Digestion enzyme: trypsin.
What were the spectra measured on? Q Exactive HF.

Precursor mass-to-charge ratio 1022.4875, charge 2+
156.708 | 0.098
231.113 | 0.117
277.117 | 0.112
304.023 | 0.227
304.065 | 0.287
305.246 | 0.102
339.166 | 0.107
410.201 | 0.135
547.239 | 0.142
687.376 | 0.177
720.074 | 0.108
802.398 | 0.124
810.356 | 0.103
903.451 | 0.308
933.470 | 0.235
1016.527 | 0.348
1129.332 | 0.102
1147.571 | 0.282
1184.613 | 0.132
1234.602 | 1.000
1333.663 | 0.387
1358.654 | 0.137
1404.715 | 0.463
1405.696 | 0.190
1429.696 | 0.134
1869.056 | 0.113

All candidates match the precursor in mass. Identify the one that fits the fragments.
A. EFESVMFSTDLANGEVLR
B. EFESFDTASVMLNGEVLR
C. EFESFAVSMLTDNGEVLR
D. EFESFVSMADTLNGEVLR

C, namely EFESFAVSMLTDNGEVLR.

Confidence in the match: firm, 99%
Fragment ions: b2 = 277.117; y6 = 687.376; y7 = 802.398; b7 = 810.356; y8 = 903.451; y9 = 1016.527; y10 = 1147.571; y11 = 1234.602; y12 = 1333.663; y13 = 1404.715